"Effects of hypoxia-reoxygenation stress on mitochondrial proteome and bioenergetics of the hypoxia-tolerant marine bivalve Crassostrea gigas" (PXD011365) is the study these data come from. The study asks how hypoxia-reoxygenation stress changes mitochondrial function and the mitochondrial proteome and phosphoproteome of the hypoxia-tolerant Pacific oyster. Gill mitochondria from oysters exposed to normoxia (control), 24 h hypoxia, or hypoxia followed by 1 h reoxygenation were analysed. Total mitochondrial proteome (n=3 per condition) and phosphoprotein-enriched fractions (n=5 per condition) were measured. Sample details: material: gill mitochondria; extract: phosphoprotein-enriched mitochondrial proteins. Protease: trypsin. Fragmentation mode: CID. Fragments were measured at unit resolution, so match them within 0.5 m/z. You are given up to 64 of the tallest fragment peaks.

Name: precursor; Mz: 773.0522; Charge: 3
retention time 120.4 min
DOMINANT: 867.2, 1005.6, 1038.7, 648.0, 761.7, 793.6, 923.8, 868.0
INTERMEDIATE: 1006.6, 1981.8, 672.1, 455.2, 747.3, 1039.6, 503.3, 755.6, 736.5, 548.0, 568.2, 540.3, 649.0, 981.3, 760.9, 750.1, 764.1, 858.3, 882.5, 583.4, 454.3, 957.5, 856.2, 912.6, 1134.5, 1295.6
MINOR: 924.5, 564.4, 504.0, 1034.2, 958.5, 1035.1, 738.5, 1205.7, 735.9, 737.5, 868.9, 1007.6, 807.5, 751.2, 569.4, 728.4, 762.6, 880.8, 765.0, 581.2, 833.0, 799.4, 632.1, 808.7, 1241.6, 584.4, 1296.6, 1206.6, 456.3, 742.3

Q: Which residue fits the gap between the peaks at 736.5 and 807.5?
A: The step is 71.0; alanine (A) has residue mass 71.0 and matches it.

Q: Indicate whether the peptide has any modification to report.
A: Negative.

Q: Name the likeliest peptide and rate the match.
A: QIDDIFSGVHAEPTAGDIIYR (0.99)

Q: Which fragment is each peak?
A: y4 = 564.4 | y6 = 736.5 | y7 = 807.5 | y9 = 1005.6 | y9++ = 503.3 | y10 = 1134.5 | y11 = 1205.7 | y12++ = 672.1 | y14++ = 750.1 | y15++ = 793.6 | y16++ = 867.2 | y17++ = 923.8 | y18++ = 981.3 | y19++ = 1038.7 | b4-H2O = 454.3 | b9-H2O = 957.5 | b10-H2O++ = 548.0 | b11-H2O++ = 583.4 | b12-NH3 = 1295.6 | b12-H2O++ = 648.0 | b4-NH3 or y8++ = 455.2 | b5-NH3 or y10++ = 568.2 | b14-NH3++ or b14-H2O++ = 747.3 | b8-H2O or y16-H2O++ = 858.3 | y6 iso1 = 737.5 | y9 iso1 = 1006.6 | y11 iso1 = 1206.6 | b12-NH3 iso1 = 1296.6